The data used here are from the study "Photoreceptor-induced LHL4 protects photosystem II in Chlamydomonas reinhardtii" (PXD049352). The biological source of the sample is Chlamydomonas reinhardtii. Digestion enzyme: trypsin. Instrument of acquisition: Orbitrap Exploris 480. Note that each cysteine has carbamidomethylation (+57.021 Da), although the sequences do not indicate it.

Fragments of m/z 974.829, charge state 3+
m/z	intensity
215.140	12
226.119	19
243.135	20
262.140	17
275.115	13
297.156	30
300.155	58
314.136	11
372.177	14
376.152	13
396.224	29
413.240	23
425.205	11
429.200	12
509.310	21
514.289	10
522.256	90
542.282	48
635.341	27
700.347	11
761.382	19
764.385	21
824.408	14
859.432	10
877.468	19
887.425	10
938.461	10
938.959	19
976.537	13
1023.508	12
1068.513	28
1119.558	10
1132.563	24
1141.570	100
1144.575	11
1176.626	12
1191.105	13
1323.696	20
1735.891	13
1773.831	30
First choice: AVEIEVPQAVLPDTVFEAVIELPYDK, carrying a calcium ion in place of two protons (+37.947 Da) at an undetermined site
Posterior probability: 90%
Precursor neutral mass: 2921.465 Da
Annotation: [(215.140, "internal-EI-CO"), (226.119, "internal-PQ"), (243.135, "internal-EI"), (262.140, "y2+"), (297.156, "internal-PQA"), (300.155, "b3+"), (372.177, "internal-EIE"), (376.152, "internal-PYD"), (396.224, "internal-VPQA"), (413.240, "b4+"), (425.205, "y3+"), (509.310, "internal-PQAVL"), (514.289, "a5+"), (522.256, "y4+"), (542.282, "b5+"), (635.341, "y5+"), (764.385, "y6+"), (877.468, "y7+"), (887.425, "y15++"), (976.537, "y8+"), (1132.563, "y20-H2O++"), (1141.570, "y20++"), (1176.626, "y10+"), (1191.105, "y21++"), (1323.696, "y11+"), (1773.831, "y15+")]